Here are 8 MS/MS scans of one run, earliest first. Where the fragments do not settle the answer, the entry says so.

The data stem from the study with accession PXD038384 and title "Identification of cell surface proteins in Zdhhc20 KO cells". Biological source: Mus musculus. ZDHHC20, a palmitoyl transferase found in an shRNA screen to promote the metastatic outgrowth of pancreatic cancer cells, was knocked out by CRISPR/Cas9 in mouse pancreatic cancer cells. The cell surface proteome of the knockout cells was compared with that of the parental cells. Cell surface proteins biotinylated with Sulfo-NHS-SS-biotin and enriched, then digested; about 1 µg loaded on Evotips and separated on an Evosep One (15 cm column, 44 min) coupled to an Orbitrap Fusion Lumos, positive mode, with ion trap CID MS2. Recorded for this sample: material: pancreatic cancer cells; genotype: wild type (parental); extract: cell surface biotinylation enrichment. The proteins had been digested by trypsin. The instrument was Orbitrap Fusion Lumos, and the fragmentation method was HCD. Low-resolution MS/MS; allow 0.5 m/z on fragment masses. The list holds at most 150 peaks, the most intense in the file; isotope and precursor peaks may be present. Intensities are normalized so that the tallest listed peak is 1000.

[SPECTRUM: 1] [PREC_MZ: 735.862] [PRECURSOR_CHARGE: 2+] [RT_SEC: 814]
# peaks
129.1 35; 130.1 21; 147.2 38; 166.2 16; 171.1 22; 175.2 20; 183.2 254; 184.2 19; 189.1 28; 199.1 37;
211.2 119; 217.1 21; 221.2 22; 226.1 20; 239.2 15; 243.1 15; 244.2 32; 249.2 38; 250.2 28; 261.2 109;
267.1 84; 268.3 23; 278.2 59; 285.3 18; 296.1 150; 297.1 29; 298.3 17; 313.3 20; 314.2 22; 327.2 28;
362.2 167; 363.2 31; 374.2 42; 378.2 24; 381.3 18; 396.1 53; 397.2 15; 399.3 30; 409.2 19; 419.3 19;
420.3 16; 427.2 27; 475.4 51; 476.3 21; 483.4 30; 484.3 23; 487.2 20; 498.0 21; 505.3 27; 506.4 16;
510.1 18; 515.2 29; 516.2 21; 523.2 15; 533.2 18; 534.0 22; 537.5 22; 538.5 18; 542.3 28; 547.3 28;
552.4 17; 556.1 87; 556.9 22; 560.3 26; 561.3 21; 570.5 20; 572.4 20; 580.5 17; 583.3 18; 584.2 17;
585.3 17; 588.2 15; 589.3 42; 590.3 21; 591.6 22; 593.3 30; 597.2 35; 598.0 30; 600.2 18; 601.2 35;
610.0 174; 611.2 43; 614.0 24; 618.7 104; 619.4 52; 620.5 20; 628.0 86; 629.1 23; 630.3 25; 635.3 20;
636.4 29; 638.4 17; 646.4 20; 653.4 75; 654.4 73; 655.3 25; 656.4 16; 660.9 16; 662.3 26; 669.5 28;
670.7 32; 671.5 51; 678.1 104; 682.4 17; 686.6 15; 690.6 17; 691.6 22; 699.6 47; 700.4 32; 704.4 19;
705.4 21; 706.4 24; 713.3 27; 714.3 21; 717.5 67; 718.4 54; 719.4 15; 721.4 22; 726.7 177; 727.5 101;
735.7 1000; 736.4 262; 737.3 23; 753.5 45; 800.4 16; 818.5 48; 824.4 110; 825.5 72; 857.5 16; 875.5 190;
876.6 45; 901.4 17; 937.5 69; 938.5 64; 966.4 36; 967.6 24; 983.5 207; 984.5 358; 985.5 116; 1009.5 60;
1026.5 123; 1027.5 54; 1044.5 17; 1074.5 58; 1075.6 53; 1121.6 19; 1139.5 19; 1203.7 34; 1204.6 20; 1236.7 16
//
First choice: EHEHLAVAYSTGR isolated at M+1
Confidence: high
What each peak is: 175.2 = y(1); 239.2 = a(2); 249.2 = b(2)-H2O; 267.1 = b(2); 378.2 = b(3)-H2O; 396.1 = b(3); 397.2 = b(3) 13C; 505.3 = a(4); 515.2 = b(4)-H2O; 533.2 = b(4); 583.3 = y(5); 646.4 = b(5); 717.5 = b(6); 726.7 = prec-H2O^2; 753.5 = y(7); 824.4 = y(8); 825.5 = y(8) 13C; 937.5 = y(9); 1074.5 = y(10); 1203.7 = y(11); 1204.6 = y(11) 13C

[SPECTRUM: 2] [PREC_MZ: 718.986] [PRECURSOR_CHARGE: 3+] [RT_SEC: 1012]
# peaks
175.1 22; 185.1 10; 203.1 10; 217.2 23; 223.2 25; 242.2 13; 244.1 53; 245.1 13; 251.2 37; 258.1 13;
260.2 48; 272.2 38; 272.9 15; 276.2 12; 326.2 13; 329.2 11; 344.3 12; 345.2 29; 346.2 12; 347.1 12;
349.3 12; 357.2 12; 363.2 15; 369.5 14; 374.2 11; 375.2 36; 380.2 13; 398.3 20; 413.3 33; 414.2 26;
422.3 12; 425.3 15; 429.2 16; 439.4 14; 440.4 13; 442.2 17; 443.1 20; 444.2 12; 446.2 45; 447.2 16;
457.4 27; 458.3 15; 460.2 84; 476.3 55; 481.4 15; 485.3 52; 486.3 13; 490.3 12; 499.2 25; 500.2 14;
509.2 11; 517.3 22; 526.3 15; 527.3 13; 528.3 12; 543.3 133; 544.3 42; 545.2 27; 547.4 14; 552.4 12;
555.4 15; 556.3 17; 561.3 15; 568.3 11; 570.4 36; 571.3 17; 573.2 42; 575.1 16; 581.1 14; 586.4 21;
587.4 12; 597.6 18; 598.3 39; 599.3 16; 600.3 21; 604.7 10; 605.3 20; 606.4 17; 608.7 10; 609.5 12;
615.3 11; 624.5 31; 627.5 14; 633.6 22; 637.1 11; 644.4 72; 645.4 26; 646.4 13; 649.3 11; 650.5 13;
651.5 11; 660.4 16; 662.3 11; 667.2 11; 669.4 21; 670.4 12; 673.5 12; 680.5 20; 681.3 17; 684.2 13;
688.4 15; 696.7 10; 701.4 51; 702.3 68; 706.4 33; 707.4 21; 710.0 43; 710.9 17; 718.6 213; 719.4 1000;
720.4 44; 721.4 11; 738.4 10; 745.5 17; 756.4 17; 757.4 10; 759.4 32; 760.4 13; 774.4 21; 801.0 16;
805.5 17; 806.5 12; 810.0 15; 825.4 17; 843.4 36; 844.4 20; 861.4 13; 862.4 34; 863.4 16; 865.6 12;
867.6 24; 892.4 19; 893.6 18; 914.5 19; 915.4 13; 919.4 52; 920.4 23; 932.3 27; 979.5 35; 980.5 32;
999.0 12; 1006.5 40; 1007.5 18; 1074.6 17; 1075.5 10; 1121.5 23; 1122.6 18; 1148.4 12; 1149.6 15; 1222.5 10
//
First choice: HLFTSTSSATDSGCDTPPSSR isolated at M+1
Confidence: high
What each peak is: 175.1 = y(1); 223.2 = a(2); 244.1 = y(2)-H2O; 251.2 = b(2); 349.3 = y(3); 429.2 = y(4)-NH3; 446.2 = y(4); 447.2 = y(4) 13C; 460.2 = y(9)^2; 499.2 = b(4); 517.3 = b(10)^2; 526.3 = y(5)-NH3; 543.3 = y(5); 544.3 = y(5) 13C; 561.3 = y(11)^2; 568.3 = b(5)-H2O; 644.4 = y(6); 645.4 = y(6) 13C; 759.4 = y(7); 760.4 = y(7) 13C; 774.4 = b(7); 843.4 = b(8)-H2O; 844.4 = b(8)-H2O 13C; 861.4 = b(8); 862.4 = y(8); 863.4 = y(8) 13C; 914.5 = b(9)-H2O; 915.4 = b(9)-H2O 13C; 919.4 = y(9); 920.4 = y(9) 13C; 1006.5 = y(10); 1007.5 = y(10) 13C; 1121.5 = y(11); 1122.6 = y(11) 13C; 1148.4 = b(11); 1222.5 = y(12)

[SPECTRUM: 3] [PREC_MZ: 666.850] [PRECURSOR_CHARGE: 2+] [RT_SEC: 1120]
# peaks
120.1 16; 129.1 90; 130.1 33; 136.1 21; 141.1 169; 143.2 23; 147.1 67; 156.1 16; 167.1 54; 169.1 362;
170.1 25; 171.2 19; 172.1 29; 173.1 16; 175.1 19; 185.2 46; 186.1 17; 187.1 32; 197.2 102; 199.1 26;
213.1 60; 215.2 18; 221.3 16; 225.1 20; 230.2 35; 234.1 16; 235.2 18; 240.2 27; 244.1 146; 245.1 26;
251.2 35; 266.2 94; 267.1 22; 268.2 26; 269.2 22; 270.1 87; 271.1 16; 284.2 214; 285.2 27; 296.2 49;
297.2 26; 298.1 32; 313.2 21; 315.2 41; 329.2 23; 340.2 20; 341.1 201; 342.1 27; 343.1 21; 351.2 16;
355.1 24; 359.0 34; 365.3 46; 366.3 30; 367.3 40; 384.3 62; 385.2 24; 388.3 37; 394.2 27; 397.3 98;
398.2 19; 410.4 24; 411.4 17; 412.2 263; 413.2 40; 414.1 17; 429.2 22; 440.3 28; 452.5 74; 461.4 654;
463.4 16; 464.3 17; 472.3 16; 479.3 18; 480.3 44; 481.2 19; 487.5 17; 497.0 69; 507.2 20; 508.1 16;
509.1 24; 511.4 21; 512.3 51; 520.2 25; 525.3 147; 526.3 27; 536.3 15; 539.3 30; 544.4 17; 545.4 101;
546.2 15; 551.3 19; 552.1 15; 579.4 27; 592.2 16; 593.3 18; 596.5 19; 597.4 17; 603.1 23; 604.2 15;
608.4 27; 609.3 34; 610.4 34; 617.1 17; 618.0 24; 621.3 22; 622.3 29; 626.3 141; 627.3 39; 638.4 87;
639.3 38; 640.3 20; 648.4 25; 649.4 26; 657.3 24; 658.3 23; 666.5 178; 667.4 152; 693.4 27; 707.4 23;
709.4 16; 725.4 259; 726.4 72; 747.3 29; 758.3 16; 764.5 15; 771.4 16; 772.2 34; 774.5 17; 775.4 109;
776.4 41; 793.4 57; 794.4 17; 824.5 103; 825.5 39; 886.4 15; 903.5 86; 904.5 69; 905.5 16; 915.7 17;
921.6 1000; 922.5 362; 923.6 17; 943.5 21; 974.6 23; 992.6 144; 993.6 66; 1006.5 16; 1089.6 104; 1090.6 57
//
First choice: AGDPAPVVNDIHK
Confidence: high
What each peak is: 129.1 = b(2); 147.1 = y(1); 244.1 = b(3); 266.2 = y(2)-H2O; 284.2 = y(2); 313.2 = a(4); 341.1 = b(4); 384.3 = a(5); 394.2 = b(5)-H2O; 397.3 = y(3); 398.2 = y(3) 13C; 412.2 = b(5); 413.2 = b(5) 13C; 461.4 = y(8)^2; 512.3 = y(4); 545.4 = y(10)^2; 609.3 = y(5)-NH3; 626.3 = y(5); 627.3 = y(5) 13C; 725.4 = y(6); 726.4 = y(6) 13C; 824.5 = y(7); 825.5 = y(7) 13C; 903.5 = y(8)-H2O; 921.6 = y(8); 922.5 = y(8) 13C; 974.6 = y(9)-H2O; 992.6 = y(9); 993.6 = y(9) 13C; 1089.6 = y(10); 1090.6 = y(10) 13C

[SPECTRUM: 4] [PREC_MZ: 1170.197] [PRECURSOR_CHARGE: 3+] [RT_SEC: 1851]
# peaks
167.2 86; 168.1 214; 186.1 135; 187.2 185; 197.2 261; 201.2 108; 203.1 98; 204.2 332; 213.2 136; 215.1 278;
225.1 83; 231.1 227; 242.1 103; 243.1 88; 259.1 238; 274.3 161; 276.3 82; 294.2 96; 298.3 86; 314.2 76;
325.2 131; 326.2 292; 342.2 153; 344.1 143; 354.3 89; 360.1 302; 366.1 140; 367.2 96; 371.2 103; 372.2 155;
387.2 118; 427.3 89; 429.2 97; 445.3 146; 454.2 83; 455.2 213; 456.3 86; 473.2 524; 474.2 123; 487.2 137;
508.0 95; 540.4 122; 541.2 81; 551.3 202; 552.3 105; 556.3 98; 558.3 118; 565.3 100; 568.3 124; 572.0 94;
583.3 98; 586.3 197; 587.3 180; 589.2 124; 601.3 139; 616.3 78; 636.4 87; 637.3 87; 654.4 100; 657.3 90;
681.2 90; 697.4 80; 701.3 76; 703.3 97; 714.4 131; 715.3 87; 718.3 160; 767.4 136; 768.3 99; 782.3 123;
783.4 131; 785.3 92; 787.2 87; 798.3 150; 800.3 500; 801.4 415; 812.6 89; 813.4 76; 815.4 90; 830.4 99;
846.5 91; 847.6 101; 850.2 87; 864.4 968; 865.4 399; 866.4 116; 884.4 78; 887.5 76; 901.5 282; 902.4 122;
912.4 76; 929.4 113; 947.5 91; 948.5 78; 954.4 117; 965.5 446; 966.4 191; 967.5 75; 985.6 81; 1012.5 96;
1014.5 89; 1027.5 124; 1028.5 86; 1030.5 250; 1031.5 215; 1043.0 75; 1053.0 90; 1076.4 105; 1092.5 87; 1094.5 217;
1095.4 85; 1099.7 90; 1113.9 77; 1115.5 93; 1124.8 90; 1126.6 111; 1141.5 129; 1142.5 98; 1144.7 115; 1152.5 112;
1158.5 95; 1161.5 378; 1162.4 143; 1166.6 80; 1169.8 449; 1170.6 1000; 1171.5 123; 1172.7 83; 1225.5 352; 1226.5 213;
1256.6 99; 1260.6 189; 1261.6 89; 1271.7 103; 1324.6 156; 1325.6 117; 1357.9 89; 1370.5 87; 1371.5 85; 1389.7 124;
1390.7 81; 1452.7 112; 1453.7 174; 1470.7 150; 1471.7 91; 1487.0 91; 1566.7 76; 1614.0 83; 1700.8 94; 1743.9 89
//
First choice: LTEELQTVEN(deam)GYHDNPTLEVMETPSEM(ox)QEK
Confidence: medium
Other possibilities: LTEELQTVENGYHDNPTLEVMETPSEM(ox)QEK isolated at M+1 [very low]
A deamidated peptide is hard to tell from a heavier isotope of the unmodified one.
What each peak is (first sequence): 187.2 = a(2); 197.2 = b(2)-H2O; 215.1 = b(2); 259.1 = y(2)-NH3; 276.3 = y(2) or y(4)^2; 326.2 = b(3)-H2O; 344.1 = b(3); 387.2 = y(3)-NH3; 445.3 = a(4); 473.2 = b(4); 474.2 = b(4) 13C; 551.3 = y(4); 568.3 = b(5)-H2O; 586.3 = b(5); 714.4 = b(6); 767.4 = y(6); 815.4 = b(7); 864.4 = y(7); 865.4 = y(7) 13C; 912.4 = b(16)-H2O^2; 965.5 = y(8); 966.4 = y(8) 13C; 1094.5 = y(9); 1095.4 = y(9) 13C; 1141.5 = b(10)-NH3; 1142.5 = b(10)-NH3 13C; 1158.5 = b(10); 1225.5 = y(10); 1226.5 = y(10) 13C; 1324.6 = y(11); 1325.6 = y(11) 13C; 1453.7 = y(12); 1566.7 = y(13)

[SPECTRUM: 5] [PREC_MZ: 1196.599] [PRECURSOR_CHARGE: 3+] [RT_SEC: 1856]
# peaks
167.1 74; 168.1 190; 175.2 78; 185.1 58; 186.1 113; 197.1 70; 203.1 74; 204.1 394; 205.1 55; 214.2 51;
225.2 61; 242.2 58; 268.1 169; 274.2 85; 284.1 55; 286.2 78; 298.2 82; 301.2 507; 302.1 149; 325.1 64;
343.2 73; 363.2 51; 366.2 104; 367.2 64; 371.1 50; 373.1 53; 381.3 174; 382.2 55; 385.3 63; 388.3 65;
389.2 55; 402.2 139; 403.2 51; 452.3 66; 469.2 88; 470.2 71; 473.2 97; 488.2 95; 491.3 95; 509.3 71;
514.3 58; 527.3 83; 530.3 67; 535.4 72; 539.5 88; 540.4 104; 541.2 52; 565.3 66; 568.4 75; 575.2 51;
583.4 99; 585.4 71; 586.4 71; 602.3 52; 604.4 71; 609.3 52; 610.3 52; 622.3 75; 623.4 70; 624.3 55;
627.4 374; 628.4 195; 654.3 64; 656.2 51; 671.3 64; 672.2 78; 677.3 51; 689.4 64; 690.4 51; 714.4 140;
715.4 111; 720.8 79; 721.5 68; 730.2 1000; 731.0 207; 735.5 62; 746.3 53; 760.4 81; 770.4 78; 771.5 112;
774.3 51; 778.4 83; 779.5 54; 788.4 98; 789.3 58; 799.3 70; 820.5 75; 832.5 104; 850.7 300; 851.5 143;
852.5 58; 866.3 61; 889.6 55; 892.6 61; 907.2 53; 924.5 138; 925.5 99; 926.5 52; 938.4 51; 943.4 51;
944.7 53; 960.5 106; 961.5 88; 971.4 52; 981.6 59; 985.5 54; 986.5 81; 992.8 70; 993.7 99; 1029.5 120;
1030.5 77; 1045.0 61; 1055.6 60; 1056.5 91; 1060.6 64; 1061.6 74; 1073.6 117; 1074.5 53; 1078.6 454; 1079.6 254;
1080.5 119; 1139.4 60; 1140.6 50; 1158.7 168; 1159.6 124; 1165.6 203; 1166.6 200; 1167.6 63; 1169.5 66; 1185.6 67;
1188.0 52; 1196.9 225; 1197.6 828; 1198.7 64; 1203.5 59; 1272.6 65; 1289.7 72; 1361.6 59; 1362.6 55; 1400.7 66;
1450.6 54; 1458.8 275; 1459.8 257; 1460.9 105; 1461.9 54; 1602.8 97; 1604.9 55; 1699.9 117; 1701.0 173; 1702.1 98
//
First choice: AMVADNSVGDIESP(ox)VTPSTPGSPPVSPGPLSPGATPGK isolated at M+1
Confidence: low
Other possibilities: AMVADNSVGDIESPVTP(ox)STPGSPPVSPGPLSPGATPGK isolated at M+1 [very low]; AMVADNSVGDIESPVTPSTP(ox)GSPPVSPGPLSPGATPGK isolated at M+1 [very low]
Positional isomers that this scan does not fully resolve.
What each peak is (first sequence): 175.2 = a(2); 186.1 = y(2)-H2O or b(2)-NH3; 203.1 = b(2); 204.1 = y(2); 274.2 = a(3); 301.2 = y(3); 373.1 = b(4); 402.2 = y(4); 403.2 = y(4) 13C; 473.2 = y(5); 488.2 = b(5); 491.3 = y(11)^2; 530.3 = y(6); 583.4 = y(13)^2; 602.3 = b(6); 609.3 = y(7)-H2O; 627.4 = y(7); 628.4 = y(7) 13C; 671.3 = b(7)-H2O; 689.4 = b(7); 714.4 = y(8); 730.2 = y(16)^2; 760.4 = a(8); 770.4 = b(8)-H2O; 788.4 = b(8); 789.3 = b(8) 13C; 850.7 = y(19)^2; 924.5 = y(10); 925.5 = y(10) 13C; 943.4 = b(10)-NH3; 960.5 = b(10); 981.6 = y(11); 1061.6 = y(12)-NH3; 1073.6 = b(11); 1074.5 = b(11) 13C; 1078.6 = y(12); 1079.6 = y(12) 13C; 1165.6 = y(13); 1289.7 = b(13); 1458.8 = y(16); 1459.8 = y(16) 13C; 1602.8 = y(18); 1699.9 = y(19)

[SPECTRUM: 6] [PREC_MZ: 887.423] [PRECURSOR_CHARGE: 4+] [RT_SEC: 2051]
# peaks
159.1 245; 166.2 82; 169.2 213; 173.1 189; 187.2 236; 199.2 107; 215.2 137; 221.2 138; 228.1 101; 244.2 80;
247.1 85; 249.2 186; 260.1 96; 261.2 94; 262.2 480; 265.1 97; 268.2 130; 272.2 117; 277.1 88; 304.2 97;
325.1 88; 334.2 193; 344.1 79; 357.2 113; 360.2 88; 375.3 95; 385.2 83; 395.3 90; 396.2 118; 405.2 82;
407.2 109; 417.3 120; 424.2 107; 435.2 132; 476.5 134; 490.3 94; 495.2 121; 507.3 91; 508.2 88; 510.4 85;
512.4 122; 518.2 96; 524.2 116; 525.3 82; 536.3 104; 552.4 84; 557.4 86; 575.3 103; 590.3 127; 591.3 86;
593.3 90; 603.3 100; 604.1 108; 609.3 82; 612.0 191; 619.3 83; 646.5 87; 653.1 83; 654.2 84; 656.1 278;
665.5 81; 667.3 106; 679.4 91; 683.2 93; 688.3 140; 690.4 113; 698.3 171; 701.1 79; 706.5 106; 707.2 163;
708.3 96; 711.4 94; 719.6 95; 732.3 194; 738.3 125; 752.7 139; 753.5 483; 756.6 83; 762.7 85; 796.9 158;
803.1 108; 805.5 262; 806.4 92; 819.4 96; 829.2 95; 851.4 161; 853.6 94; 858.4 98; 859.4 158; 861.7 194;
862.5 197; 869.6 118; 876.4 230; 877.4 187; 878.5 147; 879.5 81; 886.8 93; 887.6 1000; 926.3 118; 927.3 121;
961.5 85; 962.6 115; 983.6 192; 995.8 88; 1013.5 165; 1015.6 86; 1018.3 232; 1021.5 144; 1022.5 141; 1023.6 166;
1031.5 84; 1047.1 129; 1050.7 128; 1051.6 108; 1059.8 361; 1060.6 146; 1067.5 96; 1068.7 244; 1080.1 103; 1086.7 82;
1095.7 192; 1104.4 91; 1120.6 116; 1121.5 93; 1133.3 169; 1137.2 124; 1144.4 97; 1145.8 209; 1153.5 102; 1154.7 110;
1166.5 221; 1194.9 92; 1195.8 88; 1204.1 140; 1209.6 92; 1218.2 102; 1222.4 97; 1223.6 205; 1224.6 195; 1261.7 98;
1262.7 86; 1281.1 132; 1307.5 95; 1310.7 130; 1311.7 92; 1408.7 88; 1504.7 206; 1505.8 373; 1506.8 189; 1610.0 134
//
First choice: no confident match

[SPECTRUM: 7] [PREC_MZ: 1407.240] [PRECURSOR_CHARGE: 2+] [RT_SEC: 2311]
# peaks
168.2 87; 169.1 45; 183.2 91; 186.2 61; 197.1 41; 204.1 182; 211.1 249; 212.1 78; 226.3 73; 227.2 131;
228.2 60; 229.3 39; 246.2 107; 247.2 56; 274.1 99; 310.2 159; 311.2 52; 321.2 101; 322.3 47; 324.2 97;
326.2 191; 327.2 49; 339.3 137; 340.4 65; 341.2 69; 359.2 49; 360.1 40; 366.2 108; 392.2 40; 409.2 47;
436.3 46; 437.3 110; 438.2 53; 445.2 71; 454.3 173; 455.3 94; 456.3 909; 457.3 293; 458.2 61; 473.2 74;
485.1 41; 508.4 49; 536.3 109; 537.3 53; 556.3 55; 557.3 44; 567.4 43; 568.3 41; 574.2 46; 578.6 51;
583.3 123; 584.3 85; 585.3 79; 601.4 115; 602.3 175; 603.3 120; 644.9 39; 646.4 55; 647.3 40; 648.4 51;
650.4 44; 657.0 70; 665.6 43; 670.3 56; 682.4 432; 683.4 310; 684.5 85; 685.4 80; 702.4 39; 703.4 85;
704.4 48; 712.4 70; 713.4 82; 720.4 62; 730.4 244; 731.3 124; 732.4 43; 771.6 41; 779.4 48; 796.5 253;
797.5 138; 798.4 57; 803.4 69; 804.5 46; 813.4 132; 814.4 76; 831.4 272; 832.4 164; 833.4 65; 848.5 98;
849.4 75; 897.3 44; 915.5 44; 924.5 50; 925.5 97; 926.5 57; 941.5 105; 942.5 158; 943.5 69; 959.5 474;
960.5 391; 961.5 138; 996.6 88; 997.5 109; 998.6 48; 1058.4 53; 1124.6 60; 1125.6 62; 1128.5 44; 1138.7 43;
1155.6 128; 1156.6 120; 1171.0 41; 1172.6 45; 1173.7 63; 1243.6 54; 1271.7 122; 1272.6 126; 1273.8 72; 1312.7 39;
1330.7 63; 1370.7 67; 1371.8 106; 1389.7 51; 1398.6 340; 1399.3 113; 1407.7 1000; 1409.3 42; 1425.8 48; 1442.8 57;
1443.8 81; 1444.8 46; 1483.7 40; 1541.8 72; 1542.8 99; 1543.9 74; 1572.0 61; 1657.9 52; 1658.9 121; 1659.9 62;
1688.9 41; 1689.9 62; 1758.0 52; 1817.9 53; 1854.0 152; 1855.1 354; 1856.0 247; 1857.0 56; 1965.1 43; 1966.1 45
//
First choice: KPLDFETQ(deam)PVSSIVFQAENPEPLVK
Confidence: very low
Other possibilities: KPLDFETQPVSSIVFQ(deam)AENPEPLVK [very low]; KPLDFETQPVSSIVFQAEN(deam)PEPLVK [very low]
Positional isomers that this scan does not fully resolve.
What each peak is (first sequence): 226.3 = b(2); 246.2 = y(2); 321.2 = b(3)-H2O; 339.3 = b(3); 341.2 = y(3)-H2O; 359.2 = y(3); 436.3 = b(4)-H2O; 437.3 = b(4)-NH3; 454.3 = b(4); 456.3 = y(4); 457.3 = y(4) 13C; 567.4 = y(5)-H2O; 583.3 = b(5)-H2O; 585.3 = y(5); 601.4 = b(5); 682.4 = y(6); 702.4 = a(6); 712.4 = b(6)-H2O; 713.4 = b(6)-NH3; 730.4 = b(6); 731.3 = b(6) 13C; 779.4 = y(7)-NH3; 796.5 = y(7); 797.5 = y(7) 13C; 803.4 = a(7); 813.4 = b(7)-H2O; 831.4 = b(7); 832.4 = b(7) 13C; 925.5 = y(8); 926.5 = y(8) 13C; 942.5 = b(8)-H2O; 996.6 = y(9); 1124.6 = y(10); 1138.7 = b(10)-H2O; 1156.6 = b(10); 1243.6 = b(11); 1271.7 = y(11); 1312.7 = b(12)-H2O; 1330.7 = b(12); 1370.7 = y(12); 1398.6 = prec-H2O^2; 1425.8 = b(13)-H2O; 1443.8 = b(13); 1444.8 = b(13) 13C; 1483.7 = y(13); 1542.8 = b(14); 1543.9 = b(14) 13C; 1657.9 = y(15); 1689.9 = b(15); 1817.9 = b(16); 1854.0 = y(17); 1965.1 = y(18)-H2O

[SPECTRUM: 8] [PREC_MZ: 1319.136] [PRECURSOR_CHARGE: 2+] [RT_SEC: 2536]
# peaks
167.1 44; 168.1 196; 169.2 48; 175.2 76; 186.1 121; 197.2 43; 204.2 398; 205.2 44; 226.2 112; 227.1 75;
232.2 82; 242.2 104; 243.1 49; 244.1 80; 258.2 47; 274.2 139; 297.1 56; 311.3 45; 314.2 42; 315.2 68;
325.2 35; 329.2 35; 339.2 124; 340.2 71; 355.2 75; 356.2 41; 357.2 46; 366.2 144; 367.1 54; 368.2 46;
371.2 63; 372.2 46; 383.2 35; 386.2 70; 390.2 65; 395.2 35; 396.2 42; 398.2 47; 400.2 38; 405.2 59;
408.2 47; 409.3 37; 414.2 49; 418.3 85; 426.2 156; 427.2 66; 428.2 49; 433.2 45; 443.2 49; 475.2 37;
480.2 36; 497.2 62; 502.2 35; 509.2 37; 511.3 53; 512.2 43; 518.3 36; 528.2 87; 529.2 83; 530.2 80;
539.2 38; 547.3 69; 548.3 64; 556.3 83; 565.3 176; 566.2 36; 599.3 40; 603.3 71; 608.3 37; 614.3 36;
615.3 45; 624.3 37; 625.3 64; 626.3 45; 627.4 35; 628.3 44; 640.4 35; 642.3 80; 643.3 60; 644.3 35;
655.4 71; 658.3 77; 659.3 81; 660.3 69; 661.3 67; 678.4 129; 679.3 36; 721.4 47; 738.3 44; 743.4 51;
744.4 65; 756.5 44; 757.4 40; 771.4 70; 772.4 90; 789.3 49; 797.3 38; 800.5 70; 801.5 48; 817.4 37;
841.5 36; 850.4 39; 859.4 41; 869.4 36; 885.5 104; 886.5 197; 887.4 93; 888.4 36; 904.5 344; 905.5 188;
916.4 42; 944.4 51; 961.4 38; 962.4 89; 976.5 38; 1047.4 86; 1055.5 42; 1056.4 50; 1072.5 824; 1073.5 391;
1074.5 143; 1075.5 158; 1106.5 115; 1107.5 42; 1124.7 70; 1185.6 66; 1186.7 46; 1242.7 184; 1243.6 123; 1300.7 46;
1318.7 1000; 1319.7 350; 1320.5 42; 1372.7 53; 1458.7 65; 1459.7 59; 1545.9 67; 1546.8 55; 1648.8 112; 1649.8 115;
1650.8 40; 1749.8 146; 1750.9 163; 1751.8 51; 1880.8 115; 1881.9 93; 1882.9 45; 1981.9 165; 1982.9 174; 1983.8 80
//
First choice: LQEGGAVTMTCSSEGLPAPEIFWGR isolated at M+1
Confidence: high
What each peak is: 175.2 = y(1); 232.2 = y(2); 242.2 = b(2); 371.2 = b(3); 418.3 = y(3); 428.2 = b(4); 528.2 = a(6); 539.2 = b(6)-NH3; 547.3 = y(4)-H2O; 556.3 = b(6); 565.3 = y(4); 566.2 = y(4) 13C; 655.4 = b(7); 678.4 = y(5); 679.3 = y(5) 13C; 738.3 = b(8)-H2O; 756.5 = b(8); 789.3 = y(6)-H2O; 859.4 = a(9); 869.4 = b(9)-H2O; 886.5 = y(7)-H2O; 904.5 = y(7); 905.5 = y(7) 13C; 1055.5 = y(9)-NH3; 1072.5 = y(9); 1073.5 = y(9) 13C; 1124.7 = y(22)-H2O^2; 1185.6 = y(10); 1186.7 = y(10) 13C; 1242.7 = y(11); 1243.6 = y(11) 13C; 1458.7 = y(13); 1459.7 = y(13) 13C; 1545.9 = y(14); 1648.8 = y(15); 1649.8 = y(15) 13C; 1749.8 = y(16); 1750.9 = y(16) 13C; 1880.8 = y(17); 1881.9 = y(17) 13C; 1981.9 = y(18); 1982.9 = y(18) 13C